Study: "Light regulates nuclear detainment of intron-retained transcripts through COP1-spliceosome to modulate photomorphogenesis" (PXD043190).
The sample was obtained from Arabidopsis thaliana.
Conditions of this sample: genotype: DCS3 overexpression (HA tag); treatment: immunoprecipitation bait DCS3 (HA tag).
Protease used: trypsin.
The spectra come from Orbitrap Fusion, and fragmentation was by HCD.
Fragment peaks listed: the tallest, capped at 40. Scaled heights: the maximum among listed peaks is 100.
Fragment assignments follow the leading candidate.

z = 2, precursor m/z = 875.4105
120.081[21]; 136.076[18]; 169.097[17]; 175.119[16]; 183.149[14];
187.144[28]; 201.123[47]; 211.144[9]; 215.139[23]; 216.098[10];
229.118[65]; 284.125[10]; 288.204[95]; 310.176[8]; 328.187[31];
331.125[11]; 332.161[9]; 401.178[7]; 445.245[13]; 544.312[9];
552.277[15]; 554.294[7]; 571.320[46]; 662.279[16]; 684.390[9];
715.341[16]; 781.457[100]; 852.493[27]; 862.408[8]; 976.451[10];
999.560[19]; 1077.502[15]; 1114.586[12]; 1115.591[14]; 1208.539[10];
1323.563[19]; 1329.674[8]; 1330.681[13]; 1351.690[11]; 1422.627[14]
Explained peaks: 310.176 [y2]; 552.277 [y4]; 715.341 [y5]; 862.408 [y6]; 976.451 [y7]; 1077.502 [y8]; 1208.539 [y9]; 1323.563 [y10]; 662.279 [y10(2+)]; 1422.627 [y11]; 229.118 [b2]; 328.187 [b3]; 201.123 [a2]; 120.081 [imm(F)]; 136.076 [imm(Y)]
Ranked matches:
  DLVVDMTNFYNQYK - 99%
PTMs: none | Chemical formula: C79H116N18O25S | Calculated monoisotopic mass: 1748.8080 Da | Precursor mass error: -0.9 ppm | Backbone bonds with an ion: 10 of 13 | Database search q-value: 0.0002 | Stretches of unproven order: D1-L2, N11-Q12, Y13-K14